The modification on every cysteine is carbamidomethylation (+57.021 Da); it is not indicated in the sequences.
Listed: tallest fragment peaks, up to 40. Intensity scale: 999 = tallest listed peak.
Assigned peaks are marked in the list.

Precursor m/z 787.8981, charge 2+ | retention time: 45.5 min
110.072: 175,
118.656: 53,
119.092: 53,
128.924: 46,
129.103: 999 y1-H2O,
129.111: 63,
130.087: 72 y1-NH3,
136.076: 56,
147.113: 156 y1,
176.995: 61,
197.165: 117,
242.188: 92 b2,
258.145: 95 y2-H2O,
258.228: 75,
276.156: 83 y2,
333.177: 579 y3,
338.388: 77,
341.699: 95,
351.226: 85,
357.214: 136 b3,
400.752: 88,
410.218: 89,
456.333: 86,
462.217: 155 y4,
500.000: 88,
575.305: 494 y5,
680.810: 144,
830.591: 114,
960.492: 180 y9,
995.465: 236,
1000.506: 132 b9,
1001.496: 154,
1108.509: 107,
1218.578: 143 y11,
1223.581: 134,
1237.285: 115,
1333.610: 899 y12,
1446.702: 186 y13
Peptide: KIDEETNAVLEGEK
Match probability: 99%
Precursor mass error: -1.2 ppm; Matched intensity: 66%; Bond coverage: 9 of 13; From protein: Dual-specificity RNA methyltransferase RlmN (rlmN, Q9ZJI4); Protein positions: 99-112; Neutral mass: 1573.782 Da; Stretches of unproven order: T6-V9

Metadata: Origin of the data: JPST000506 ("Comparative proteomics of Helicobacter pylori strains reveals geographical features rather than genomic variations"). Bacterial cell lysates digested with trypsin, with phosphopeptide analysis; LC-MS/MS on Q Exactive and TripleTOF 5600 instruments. Sample conditions: organism: Helicobacter pylori. Enzyme: trypsin.